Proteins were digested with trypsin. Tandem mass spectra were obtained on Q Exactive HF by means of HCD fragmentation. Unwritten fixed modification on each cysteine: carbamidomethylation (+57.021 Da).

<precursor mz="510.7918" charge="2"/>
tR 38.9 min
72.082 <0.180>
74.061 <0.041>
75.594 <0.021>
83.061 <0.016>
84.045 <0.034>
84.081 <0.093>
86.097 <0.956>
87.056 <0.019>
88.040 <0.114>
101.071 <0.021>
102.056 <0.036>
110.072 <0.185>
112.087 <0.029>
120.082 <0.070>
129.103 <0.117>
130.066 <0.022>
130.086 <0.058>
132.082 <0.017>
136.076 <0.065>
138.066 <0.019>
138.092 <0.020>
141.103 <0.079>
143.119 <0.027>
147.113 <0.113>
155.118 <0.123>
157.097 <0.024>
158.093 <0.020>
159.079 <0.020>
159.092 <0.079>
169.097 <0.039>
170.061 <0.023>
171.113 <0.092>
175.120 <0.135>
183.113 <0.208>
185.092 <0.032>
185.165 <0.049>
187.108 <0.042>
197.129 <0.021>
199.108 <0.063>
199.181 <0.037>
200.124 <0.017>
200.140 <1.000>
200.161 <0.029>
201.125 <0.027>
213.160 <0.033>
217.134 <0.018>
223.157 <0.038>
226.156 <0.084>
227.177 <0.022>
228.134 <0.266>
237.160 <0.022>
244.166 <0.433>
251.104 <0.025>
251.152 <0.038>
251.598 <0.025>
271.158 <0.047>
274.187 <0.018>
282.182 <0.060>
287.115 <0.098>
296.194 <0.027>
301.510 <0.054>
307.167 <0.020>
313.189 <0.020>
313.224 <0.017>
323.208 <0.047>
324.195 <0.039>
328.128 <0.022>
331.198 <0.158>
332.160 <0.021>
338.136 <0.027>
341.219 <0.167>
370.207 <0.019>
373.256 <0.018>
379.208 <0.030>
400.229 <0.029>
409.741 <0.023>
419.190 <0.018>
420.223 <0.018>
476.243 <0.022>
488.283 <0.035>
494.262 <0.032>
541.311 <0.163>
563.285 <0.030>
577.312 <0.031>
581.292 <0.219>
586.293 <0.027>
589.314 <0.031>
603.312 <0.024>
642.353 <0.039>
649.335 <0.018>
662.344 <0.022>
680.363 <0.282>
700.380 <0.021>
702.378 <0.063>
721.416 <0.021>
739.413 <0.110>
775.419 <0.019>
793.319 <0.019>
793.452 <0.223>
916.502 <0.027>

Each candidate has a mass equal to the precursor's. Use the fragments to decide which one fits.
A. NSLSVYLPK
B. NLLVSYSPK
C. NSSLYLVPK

(B)
Matches (b and y ions) = 2 for A, 9 for B and 2 for C.

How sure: 99%
Labelled peaks: [(72.082, "imm V"), (84.081, "imm K-NH3"), (86.097, "imm L/I"), (87.056, "a(1)+"), (129.103, "y(1)-H2O+"), (130.086, "y(1)-NH3+"), (136.076, "imm Y"), (147.113, "y(1)+"), (157.097, "internal SP-CO"), (169.097, "internal VS-H2O"), (185.092, "internal SP"), (185.165, "internal LV-CO"), (187.108, "internal VS"), (199.181, "internal LL-CO"), (200.140, "a(2)+"), (213.160, "internal LV"), (226.156, "y(2)-H2O+"), (227.177, "internal LL"), (228.134, "b(2)+"), (244.166, "y(2)+"), (251.104, "internal SY"), (313.189, "y(3)-H2O+"), (313.224, "a(3)+"), (323.208, "b(3)-H2O+"), (324.195, "b(3)-NH3+"), (331.198, "y(3)+"), (338.136, "internal SYS"), (341.219, "b(3)+"), (494.262, "y(4)+"), (563.285, "y(5)-H2O+"), (581.292, "y(5)+"), (680.363, "y(6)+"), (793.452, "y(7)+")]